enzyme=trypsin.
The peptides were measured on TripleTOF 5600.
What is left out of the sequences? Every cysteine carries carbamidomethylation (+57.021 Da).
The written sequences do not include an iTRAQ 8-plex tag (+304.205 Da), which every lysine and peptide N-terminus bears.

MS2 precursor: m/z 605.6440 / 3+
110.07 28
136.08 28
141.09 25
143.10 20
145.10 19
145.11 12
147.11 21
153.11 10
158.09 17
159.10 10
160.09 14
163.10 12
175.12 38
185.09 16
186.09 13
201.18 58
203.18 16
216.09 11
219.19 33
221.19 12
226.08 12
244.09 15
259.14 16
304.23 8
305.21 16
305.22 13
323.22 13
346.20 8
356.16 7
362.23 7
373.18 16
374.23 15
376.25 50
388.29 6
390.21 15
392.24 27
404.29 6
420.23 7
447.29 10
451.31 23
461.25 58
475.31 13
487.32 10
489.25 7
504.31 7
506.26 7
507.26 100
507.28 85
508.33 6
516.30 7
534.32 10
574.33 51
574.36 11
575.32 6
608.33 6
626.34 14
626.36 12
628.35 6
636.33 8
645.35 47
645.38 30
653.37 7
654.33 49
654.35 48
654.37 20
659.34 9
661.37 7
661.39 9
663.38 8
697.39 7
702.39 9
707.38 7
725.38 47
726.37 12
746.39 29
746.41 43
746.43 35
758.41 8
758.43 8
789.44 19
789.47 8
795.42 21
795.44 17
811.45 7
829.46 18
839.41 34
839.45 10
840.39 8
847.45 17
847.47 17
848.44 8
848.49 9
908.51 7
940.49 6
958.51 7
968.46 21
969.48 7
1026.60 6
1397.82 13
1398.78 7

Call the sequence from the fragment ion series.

The 3+ precursor ion, m/z 605.6440, has neutral mass 1813.910 Da.

y ions, from the C-terminus, starting at water plus a proton (19.018):
y1 175.12: +156.10 = R
y3 390.21: +215.09 = a gap that may be N + T, or Q + S (this step gives no order)
y4 461.25: +71.04 = A
y5 574.33: +113.08 = L/I
y6 645.38: +71.05 = A
y7 746.41: +101.03 = T
y8 847.47: +101.06 = T
The gap from the last y ion to the whole peptide (MH+) is 967.45, which corresponds to an unresolved gap

b series, N-terminal end first, starting from the mass of a proton (1.007):
b1 392.24: +391.23 = S with the terminal +304.21
b2 507.26: +115.02 = D
b3 654.35: +147.09 = F
b4 725.38: +71.03 = A
b5 839.41: +114.03 = N
b6 968.46: +129.05 = E

These steps get as far as SDFANETTALA<gap 215.09>R, leaving the gaps open. Each L may be isoleucine.

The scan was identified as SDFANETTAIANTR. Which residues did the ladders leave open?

NT weighs 215.091, for the gap of 215.09.
The whole peptide comes to 1813.911 Da, against 1813.910 measured.

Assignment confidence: high, 99%
Fragment assignments: {"158.09": "y1-NH3", "175.12": "y1", "259.14": "y2-NH3", "373.18": "y3-NH3", "390.21": "y3", "392.24": "b1", "461.25": "y4", "489.25": "b2-H2O", "507.26": "b2", "574.33": "y5", "626.34": "a3", "628.35": "y6-NH3", "636.33": "b3-H2O", "645.38": "y6", "654.35": "b3", "707.38": "b4-H2O", "725.38": "b4", "746.41": "y7", "829.46": "y8-H2O", "839.41": "b5", "847.47": "y8", "958.51": "y9-H2O", "968.46": "b6"}